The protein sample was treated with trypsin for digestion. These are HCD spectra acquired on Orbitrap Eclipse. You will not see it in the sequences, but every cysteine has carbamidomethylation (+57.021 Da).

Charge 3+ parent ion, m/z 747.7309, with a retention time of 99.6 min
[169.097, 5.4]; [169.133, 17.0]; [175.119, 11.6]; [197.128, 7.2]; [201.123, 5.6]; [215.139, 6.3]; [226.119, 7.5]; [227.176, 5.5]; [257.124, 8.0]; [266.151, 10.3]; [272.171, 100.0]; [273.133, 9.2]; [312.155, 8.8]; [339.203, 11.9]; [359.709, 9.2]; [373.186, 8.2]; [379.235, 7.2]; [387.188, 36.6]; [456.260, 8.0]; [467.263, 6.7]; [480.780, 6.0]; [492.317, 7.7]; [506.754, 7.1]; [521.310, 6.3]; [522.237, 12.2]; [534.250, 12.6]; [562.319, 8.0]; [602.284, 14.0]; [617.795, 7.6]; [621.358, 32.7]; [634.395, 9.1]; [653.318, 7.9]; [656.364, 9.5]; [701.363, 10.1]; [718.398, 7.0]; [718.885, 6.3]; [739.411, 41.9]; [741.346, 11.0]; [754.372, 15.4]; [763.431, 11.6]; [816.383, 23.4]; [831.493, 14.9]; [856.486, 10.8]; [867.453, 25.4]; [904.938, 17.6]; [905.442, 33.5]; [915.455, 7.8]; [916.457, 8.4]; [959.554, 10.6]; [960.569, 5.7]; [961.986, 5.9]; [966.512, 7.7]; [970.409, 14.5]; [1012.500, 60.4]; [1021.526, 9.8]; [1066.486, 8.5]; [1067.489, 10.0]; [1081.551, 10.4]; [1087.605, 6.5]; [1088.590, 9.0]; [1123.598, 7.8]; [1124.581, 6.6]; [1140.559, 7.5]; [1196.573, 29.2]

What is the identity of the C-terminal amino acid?
Arginine, symbol R.

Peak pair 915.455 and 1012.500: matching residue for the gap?
Difference 97.045, in line with proline (P) (residue mass 97.053).

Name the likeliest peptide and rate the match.
AAPPALLEPLQQPVDVSQDPR
Conf.: 99%

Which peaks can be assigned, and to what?
272.171 -> y2, 1012.500 -> y9, 621.358 -> internal-PPALLE, 816.383 -> y7, 602.284 -> y5, 339.203 -> internal-PLQ, 763.431 -> b8, 175.119 -> y1, 266.151 -> internal-APP, 701.363 -> y6, 634.395 -> b7, 312.155 -> internal-PVD, 916.457 -> y8 13C, 915.455 -> y8, 492.317 -> internal-PPALL, 1140.559 -> y10, 379.235 -> internal-PPAL, 506.754 -> y9++, 467.263 -> internal-PLQQ, 521.310 -> b6

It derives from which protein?
Mediator of RNA polymerase II transcription subunit 25 (Med25, A0A9J7G4X6), residues 198 to 218; it is shared, with other genes numbering 1.

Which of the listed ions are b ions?
b6, b7 and b8.

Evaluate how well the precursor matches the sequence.
Calculated m/z: 747.7340; error: -4.1 ppm.